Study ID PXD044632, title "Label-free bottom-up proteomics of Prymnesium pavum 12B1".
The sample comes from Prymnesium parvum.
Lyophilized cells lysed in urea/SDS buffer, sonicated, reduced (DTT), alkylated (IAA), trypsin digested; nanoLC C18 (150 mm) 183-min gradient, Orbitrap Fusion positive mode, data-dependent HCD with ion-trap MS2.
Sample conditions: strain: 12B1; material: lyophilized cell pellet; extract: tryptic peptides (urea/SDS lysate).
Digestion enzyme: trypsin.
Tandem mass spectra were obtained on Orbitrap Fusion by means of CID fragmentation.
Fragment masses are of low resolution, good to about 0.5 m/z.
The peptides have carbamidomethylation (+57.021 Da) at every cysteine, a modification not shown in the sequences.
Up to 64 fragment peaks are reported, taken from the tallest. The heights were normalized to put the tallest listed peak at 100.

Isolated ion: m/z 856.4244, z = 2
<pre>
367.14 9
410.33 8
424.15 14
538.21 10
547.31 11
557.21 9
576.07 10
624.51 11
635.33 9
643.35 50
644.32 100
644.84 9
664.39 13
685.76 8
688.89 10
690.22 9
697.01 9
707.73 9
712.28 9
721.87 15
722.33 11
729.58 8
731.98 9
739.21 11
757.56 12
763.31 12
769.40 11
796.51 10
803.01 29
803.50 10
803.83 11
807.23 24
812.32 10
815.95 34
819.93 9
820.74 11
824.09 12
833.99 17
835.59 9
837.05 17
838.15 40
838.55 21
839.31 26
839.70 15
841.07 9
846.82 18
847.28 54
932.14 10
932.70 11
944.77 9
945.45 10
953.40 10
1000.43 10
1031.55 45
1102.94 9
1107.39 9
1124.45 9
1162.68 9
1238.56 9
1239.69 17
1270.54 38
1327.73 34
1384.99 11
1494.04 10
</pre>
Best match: EAALGPAAVELNQGDEK 99%
Elemental formula: C72H118N20O28
Calculated mass: 1710.8424 Da
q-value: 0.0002
Protein match: NAD(P)-binding domain-containing protein (AB1Y20_014988, A0AB34K189)
Organism: Prymnesium parvum
Neutral mass: 1710.834 Da
Order not shown by the fragments: E1-L4, P6-A8, V9-E10, Q13-K17
Matched peaks:
- b4-H2O, 367.14
- b5-H2O, 424.15
- y5, 576.07
- y6, 690.22
- y7, 803.50
- parent-H2O++, 847.28
- y9, 1031.55
- y12, 1270.54
- y13, 1327.73